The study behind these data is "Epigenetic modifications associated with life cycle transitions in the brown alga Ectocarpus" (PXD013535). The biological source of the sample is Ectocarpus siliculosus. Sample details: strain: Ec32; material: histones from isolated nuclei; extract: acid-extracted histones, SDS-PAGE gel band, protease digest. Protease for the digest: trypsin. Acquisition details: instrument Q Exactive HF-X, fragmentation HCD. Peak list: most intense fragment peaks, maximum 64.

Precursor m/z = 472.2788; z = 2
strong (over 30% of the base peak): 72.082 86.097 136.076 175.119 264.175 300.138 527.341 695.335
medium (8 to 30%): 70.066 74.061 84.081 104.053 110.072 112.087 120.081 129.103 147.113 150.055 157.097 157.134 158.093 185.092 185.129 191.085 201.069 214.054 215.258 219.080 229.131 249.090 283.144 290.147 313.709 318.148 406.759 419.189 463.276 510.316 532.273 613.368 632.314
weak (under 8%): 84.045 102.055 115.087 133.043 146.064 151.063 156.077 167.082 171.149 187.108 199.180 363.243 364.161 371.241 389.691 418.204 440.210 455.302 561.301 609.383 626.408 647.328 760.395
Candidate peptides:
  MSVVPVRR (near certain)
PTMs: none | Molecular formula: C40H74N14O10S | Theoretical neutral mass: 942.5433 Da | Intensity explained: 49% | Precursor neutral mass: 942.543 Da
Identified fragments: 70.07 = Imm-P; 72.08 = Imm-V; 104.05 = Imm-M; 112.09 = Imm-R-NH3; 158.09 = y1-NH3; 175.12 = y1; 187.11 = internal SV; 191.09 = a2; 201.07 = b2-H2O; 219.08 = b2; 264.18 = y4²⁺; 300.14 = b3-H2O; 313.71 = y5²⁺; 318.15 = b3; 363.24 = y6²⁺; 406.76 = y7²⁺; 463.28 = precursor-H2O²⁺; 510.32 = y4-NH3; 527.34 = y4; 609.38 = y5-NH3; 626.41 = y5